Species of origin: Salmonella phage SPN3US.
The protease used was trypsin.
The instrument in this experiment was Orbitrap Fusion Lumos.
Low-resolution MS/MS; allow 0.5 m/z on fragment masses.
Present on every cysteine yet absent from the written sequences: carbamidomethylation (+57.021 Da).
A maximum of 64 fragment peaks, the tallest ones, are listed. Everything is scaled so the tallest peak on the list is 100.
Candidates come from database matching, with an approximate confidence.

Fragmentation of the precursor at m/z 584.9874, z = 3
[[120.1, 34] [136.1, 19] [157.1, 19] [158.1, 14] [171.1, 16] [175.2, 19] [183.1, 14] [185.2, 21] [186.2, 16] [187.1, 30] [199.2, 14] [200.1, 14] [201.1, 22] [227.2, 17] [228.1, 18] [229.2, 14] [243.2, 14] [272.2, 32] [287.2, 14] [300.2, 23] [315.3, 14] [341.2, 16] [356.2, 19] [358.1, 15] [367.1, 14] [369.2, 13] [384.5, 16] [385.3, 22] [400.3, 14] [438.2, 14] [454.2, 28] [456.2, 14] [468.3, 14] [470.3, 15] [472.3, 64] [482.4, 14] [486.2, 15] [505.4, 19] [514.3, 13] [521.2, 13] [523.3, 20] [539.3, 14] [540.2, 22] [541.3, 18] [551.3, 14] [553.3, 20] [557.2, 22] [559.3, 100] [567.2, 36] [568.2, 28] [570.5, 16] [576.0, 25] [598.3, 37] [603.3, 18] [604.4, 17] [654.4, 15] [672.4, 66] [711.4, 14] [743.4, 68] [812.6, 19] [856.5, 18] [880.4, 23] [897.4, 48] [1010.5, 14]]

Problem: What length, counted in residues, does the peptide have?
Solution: Length: 17 residues.

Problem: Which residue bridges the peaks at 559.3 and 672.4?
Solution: The gap comes to 113.1. The residue that fits is leucine or isoleucine (L/I), residue mass 113.1.

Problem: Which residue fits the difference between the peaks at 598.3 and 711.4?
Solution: The gap is 113.1, which matches leucine or isoleucine (L/I), residue mass 113.1.

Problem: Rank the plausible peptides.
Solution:
1. PTNEGVLGEIALSSLPR (99%)

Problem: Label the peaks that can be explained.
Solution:
| m/z | ion |
|---|---|
| 559.3 | y5 |
| 743.4 | y7 |
| 672.4 | y6 |
| 472.3 | y4 |
| 897.4 | b9 |
| 598.3 | b6 |
| 272.2 | y2 |
| 385.3 | y3 |
| 157.1 | y1-H2O or b3^2+ |
| 175.2 | y1 |
| 856.5 | y8 |
| 171.1 | a2 |
| 654.4 | y6-H2O |
| 711.4 | b7 |
| 199.2 | b2 |
| 1010.5 | b10 |

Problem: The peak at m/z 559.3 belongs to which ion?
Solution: For m/z 559.3, the assignment is y5: the last 5 residues (SSLPR), charge 1+.

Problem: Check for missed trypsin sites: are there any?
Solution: Count: 0.

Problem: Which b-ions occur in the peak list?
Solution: b2, b6, b7, b9 and b10.

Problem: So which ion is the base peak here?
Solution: m/z 559.3 is labelled y5, which refers to the last 5 residues (SSLPR), charge 1+.